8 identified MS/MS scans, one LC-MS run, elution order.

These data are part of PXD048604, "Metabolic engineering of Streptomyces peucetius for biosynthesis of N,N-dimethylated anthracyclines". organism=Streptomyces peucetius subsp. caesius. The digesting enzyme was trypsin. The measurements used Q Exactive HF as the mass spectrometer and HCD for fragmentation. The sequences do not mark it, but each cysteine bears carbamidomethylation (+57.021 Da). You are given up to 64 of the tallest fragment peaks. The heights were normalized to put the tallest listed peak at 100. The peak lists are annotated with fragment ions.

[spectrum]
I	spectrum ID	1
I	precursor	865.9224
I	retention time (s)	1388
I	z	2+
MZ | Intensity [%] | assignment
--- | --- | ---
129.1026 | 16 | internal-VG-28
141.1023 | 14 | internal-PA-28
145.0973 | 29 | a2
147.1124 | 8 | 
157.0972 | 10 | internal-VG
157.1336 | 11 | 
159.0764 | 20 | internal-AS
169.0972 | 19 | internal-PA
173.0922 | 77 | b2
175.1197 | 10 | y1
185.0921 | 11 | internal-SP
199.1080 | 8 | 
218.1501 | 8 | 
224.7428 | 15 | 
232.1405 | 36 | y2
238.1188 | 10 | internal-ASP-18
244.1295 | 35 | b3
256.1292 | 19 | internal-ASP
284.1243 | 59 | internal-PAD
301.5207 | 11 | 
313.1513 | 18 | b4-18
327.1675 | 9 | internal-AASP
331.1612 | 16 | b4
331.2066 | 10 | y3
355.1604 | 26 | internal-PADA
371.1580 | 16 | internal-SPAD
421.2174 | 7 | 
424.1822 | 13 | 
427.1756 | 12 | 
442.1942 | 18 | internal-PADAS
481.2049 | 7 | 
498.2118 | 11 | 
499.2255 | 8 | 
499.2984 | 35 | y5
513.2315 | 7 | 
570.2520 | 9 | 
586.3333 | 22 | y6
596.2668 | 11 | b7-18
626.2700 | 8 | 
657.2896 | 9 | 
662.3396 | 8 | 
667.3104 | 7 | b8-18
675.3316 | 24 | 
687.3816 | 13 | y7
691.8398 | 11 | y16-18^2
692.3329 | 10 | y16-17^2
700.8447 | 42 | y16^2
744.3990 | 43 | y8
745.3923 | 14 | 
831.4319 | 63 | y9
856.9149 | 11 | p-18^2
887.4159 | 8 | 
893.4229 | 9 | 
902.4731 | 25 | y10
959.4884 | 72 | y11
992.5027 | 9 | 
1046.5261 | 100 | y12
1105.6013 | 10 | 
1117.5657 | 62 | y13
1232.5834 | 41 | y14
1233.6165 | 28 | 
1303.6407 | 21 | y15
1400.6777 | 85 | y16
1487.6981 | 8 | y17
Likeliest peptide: TAASPADASGASGTSPAVGR
Confidence: 99%
Other possibilities: none
Mods: none
Formula: C69H115N23O29
Calculated mass: 1729.8231 Da
Precursor neutral mass: 1729.830 Da
Probably mixed in: TMGHAGAIVSGSSGTAQAK/2 at m/z 865.93, with 147.1124 y1, 218.1501 y2, 427.1756 b4, 498.2118 b5, 626.2700 b7, 992.5027 y11

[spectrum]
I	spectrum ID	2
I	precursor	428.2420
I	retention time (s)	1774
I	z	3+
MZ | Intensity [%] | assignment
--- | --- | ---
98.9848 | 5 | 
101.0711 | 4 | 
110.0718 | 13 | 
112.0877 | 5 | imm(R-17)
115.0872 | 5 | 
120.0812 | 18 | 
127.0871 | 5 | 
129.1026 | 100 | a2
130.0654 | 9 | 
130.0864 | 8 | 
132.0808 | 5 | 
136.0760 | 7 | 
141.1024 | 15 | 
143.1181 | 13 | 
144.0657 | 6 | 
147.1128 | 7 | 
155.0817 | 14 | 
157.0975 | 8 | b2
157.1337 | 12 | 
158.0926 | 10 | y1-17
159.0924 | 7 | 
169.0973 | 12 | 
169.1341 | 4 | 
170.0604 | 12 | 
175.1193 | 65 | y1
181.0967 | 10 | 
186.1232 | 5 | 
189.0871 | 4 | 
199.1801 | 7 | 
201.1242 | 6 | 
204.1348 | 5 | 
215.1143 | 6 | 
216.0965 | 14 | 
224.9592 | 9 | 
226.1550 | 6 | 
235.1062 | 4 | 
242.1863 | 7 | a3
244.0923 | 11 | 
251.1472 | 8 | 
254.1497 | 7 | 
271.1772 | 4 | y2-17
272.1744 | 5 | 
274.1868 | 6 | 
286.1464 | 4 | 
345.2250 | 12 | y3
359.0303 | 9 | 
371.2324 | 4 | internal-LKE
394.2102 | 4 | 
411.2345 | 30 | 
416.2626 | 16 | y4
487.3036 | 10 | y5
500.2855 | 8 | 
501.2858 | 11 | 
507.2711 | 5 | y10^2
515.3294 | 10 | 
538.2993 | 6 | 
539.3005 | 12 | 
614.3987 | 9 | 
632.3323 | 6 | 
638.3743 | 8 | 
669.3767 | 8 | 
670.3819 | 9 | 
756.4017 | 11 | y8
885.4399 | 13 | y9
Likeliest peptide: GVLKEGPDAAGLR
Confidence: 99%
Other possibilities: none
Mods: none
Formula: C55H95N17O18
Calculated mass: 1281.7041 Da
Precursor neutral mass: 1281.704 Da

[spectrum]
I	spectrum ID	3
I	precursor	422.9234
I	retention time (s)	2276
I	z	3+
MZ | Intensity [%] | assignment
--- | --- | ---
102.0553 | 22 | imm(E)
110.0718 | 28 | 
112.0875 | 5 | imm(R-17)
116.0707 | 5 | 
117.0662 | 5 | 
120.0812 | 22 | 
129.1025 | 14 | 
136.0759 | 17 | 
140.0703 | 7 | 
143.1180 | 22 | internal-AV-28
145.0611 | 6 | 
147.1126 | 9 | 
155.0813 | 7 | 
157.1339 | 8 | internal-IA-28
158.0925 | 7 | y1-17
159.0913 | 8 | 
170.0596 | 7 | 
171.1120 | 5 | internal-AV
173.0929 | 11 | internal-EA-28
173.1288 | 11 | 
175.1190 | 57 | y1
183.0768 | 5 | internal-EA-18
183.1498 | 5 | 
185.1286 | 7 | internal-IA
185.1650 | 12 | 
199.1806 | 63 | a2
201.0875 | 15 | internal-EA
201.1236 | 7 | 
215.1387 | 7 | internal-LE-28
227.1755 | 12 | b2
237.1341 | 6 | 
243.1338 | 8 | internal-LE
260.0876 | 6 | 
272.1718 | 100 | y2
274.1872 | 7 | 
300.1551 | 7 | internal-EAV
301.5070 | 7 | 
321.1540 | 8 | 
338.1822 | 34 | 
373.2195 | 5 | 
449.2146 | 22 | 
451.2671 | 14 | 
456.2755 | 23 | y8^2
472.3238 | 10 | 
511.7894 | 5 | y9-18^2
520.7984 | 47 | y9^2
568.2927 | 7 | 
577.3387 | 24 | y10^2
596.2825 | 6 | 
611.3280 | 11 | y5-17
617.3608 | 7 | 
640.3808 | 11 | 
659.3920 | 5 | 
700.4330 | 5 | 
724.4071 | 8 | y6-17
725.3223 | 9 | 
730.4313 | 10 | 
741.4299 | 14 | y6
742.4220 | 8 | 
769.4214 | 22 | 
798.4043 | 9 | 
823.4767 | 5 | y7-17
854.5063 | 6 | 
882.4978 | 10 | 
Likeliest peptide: LLEAVIAREPR
Confidence: 99%
Other possibilities: none
Mods: none
Formula: C56H99N17O16
Calculated mass: 1265.7456 Da
Precursor neutral mass: 1265.748 Da

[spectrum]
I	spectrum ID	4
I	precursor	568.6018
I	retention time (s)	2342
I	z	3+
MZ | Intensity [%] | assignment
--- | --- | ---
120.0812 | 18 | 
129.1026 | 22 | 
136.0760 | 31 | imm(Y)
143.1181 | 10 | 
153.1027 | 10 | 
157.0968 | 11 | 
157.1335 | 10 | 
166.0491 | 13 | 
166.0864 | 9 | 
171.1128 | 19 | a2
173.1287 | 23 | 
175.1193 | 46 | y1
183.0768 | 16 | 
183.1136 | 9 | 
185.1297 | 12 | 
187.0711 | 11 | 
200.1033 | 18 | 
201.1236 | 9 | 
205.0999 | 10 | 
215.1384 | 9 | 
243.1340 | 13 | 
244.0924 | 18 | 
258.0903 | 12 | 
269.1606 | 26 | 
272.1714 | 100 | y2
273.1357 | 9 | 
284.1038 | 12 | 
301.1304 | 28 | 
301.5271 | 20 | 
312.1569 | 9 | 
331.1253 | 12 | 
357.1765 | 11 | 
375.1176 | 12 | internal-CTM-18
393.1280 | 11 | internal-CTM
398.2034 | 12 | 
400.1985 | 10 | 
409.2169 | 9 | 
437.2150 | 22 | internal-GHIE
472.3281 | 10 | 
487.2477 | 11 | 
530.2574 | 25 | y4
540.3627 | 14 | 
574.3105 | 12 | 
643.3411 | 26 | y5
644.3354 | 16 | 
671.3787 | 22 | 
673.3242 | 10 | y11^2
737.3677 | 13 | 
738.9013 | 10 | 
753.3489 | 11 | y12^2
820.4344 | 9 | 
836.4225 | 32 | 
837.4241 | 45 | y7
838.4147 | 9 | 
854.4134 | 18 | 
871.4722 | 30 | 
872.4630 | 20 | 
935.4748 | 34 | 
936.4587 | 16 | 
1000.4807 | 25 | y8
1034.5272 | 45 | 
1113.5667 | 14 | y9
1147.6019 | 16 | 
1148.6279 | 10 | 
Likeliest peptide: TPCTMLYGHIEEPR
Confidence: 99%
Other possibilities: none
Mods: only the fixed ones
Formula: C73H114N20O23S2
Calculated mass: 1702.7807 Da
Source protein: Aminodeoxyfutalosine synthase (mqnE, A0ABY6I9M1)
Precursor neutral mass: 1702.784 Da

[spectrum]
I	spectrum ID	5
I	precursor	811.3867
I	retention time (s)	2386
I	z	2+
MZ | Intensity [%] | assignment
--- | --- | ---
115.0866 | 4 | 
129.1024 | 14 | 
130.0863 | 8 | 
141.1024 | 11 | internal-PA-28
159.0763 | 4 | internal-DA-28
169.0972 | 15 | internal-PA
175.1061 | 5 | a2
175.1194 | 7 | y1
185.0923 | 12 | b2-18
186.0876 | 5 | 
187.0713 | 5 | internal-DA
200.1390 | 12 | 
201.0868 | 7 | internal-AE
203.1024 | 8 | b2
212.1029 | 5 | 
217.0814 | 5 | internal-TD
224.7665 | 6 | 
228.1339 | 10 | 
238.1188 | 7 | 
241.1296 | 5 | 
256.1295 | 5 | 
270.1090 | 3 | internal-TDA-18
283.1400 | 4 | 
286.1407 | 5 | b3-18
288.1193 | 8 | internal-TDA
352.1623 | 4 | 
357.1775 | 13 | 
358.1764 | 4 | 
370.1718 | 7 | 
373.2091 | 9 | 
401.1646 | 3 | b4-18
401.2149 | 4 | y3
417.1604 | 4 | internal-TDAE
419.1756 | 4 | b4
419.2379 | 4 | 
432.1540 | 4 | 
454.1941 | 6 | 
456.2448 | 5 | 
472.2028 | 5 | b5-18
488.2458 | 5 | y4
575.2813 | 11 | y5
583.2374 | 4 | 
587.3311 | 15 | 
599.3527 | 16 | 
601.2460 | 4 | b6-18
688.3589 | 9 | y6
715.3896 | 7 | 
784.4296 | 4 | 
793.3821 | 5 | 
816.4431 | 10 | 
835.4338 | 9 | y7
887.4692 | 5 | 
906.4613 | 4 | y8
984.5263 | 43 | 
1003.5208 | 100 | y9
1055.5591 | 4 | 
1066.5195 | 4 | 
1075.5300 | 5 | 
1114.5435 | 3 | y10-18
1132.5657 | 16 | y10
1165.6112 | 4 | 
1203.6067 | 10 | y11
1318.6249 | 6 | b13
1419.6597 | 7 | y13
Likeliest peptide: TTTDAEPAFLSSPER
Confidence: 90%
Other possibilities: none
Mods: none
Formula: C69H108N18O27
Calculated mass: 1620.7631 Da
Precursor neutral mass: 1620.759 Da

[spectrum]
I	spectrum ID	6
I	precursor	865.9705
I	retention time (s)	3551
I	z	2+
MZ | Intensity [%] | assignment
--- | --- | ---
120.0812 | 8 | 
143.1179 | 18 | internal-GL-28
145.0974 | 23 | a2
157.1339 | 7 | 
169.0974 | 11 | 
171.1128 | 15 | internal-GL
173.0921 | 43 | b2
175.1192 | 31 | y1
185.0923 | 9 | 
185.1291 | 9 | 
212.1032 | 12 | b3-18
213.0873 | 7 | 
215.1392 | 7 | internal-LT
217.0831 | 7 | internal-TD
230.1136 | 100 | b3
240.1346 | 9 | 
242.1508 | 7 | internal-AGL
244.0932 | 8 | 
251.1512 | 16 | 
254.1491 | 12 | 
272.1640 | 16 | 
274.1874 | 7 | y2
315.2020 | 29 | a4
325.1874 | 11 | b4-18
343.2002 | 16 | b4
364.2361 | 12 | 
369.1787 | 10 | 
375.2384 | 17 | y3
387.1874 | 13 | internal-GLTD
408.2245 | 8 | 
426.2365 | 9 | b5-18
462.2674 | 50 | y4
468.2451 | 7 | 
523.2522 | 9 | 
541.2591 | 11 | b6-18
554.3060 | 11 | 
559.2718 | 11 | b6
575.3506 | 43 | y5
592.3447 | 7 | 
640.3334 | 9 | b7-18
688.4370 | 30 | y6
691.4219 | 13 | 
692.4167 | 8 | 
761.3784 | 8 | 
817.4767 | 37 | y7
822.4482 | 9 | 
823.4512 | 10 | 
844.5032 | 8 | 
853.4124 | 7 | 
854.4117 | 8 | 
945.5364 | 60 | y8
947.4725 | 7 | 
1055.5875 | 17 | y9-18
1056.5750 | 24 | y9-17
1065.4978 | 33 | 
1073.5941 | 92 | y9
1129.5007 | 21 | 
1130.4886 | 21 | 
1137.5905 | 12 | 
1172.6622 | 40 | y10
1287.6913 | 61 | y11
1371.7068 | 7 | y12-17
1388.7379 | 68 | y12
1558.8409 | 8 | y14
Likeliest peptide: TAGLTDVQQEILSTVR
Confidence: 99%
Other possibilities: none
Mods: none
Formula: C73H127N21O27
Calculated mass: 1729.9210 Da
Source protein: Acyl-CoA dehydrogenase family protein (OGH68_31125, A0ABY6IES5)
Precursor neutral mass: 1729.926 Da

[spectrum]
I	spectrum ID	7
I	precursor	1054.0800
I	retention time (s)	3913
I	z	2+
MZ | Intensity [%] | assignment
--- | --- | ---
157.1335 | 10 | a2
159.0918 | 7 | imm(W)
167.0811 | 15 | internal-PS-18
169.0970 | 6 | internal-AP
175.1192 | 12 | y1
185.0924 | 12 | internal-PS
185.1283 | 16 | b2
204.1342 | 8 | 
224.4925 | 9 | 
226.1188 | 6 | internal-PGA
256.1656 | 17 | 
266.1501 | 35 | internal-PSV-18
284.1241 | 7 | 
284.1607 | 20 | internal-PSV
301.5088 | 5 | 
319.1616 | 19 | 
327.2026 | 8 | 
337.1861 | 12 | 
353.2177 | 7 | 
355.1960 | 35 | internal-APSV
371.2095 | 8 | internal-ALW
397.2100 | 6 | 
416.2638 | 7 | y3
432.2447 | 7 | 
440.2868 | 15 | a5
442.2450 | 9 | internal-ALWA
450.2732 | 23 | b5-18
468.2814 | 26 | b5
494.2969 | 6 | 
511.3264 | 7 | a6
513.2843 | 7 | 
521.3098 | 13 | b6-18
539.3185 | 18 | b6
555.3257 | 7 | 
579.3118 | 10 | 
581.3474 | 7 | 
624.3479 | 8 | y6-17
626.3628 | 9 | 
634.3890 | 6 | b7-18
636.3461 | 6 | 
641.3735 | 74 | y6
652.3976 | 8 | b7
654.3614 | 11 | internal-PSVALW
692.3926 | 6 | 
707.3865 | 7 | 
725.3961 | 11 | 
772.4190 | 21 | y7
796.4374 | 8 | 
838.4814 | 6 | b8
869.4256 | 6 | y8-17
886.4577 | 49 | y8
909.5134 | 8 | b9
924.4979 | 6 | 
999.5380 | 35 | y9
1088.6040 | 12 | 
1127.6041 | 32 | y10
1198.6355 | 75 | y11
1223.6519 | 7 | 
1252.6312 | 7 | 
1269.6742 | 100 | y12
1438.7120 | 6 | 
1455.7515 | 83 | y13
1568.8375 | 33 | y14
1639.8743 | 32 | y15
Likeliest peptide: LAPSVALWAAQINMPGALQR
Confidence: 99%
Other possibilities: none
Mods: none
Formula: C95H155N27O25S
Calculated mass: 2106.1408 Da
Precursor neutral mass: 2106.145 Da

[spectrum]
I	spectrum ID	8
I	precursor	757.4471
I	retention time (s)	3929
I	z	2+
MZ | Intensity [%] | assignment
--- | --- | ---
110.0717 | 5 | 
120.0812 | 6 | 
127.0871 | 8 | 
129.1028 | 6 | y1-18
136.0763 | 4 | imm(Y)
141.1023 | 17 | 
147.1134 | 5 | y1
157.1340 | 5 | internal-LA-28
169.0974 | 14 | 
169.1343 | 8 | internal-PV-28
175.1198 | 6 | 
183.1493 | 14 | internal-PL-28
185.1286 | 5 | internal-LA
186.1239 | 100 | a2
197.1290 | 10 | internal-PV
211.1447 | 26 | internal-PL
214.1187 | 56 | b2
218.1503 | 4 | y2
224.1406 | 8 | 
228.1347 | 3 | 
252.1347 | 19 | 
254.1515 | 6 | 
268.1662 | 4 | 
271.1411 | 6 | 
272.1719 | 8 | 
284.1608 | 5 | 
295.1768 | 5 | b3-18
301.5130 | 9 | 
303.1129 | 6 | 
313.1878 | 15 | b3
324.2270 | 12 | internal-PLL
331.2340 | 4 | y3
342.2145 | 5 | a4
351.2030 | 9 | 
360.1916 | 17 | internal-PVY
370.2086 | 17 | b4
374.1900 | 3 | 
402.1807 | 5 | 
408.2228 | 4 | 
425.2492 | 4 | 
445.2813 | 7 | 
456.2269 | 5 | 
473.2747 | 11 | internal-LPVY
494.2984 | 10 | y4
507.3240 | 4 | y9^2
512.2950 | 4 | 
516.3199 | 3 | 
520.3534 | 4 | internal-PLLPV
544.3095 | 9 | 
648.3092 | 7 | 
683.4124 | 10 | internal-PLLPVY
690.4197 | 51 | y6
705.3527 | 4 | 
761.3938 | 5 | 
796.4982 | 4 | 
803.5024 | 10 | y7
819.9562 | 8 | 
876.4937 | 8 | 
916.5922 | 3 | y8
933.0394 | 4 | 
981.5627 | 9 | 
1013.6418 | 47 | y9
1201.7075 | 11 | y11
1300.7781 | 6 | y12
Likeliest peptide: NVVGMPLLPVYLAK
Confidence: 99%
Other possibilities: none
Mods: none
Formula: C72H120N16O17S
Calculated mass: 1512.8738 Da
Precursor neutral mass: 1512.880 Da